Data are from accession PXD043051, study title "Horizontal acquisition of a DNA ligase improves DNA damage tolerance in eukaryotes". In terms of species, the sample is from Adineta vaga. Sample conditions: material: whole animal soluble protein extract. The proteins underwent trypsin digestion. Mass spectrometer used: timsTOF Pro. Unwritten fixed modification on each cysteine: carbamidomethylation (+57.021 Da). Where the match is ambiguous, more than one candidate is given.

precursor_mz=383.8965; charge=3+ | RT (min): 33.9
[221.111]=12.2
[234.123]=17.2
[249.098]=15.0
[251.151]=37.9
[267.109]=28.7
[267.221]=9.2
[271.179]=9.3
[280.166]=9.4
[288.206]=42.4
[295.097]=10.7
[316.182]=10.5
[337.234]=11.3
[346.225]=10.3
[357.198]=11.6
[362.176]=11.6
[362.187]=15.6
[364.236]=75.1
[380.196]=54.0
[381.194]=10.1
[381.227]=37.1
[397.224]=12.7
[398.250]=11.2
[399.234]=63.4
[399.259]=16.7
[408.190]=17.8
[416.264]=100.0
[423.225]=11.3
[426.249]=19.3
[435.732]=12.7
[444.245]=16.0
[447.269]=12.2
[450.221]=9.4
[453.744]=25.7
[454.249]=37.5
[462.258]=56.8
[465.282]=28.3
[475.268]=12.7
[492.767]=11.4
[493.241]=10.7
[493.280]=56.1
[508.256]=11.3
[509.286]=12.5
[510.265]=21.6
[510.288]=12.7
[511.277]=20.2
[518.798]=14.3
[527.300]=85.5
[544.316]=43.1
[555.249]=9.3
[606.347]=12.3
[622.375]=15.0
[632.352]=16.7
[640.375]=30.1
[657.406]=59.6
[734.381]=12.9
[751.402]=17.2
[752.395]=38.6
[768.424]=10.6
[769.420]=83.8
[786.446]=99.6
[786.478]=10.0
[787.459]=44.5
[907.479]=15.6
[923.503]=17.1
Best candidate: LLHELQQLR (prob. 0.99)
Modifications: none | Molecular formula: C51H88N16O14 | Calculated monoisotopic mass: 1148.6666 Da | Error: +0.9 ppm | Share of listed intensity explained: 65% | Bond coverage: 7 of 8
Peak assignments: 249.098 (internal HE-18), 251.151 (internal LH), 267.109 (internal HE), 271.179 (y2-17), 288.206 (y2), 346.225 (b3-18), 364.236 (b3), 380.196 (internal LHE), 398.250 (y3-18), 399.234 (y3-17), 416.264 (y3), 423.225 (b7-17^2+), 453.744 (y7-17^2+), 462.258 (y7^2+), 465.282 (a4), 475.268 (b4-18), 493.280 (b4), 508.256 (internal HELQ), 510.288 (y8-17^2+), 518.798 (y8^2+), 527.300 (y4-17), 544.316 (y4), 640.375 (y5-17), 657.406 (y5), 768.424 (y6-18), 769.420 (y6-17), 786.446 (y6), 923.503 (y7)